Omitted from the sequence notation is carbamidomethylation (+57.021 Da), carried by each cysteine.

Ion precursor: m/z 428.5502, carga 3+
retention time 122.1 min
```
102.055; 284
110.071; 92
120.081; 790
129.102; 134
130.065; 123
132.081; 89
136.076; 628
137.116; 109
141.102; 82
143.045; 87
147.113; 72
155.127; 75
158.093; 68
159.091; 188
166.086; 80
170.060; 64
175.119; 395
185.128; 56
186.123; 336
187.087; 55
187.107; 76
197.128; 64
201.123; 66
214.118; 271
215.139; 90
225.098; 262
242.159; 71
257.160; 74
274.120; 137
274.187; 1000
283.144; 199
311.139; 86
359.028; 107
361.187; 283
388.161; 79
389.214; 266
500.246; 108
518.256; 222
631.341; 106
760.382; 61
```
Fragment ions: 175.119: y1, 274.187: y2, 389.214: y3, 518.256: y4, 631.341: y5, 760.382: y6, 214.118: b2, 361.187: b3, 158.093: y1-NH3, 257.160: y2-NH3, 500.246: y4-H2O, 186.123: a2, 283.144: int(FY-CO), 311.139: int(FY), 102.055: immonium E, 120.081: immonium F, 136.076: immonium Y
Proposed peptide: NVFYELEDVR
Probability correct: 0.99
Modified residues: none
Error: +7.3 ppm
Cleavages seen: 8 of 9
Protein match: SRC kinase signaling inhibitor 1 (SRCIN1, Q9C0H9)
Organism: Homo sapiens

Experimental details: The sample under study is from Homo sapiens. Experimental condition: material: breast tumour tissue (FFPE) spiked with super-SILAC mix. The protein sample was treated with trypsin for digestion. Fragmentation used: HCD.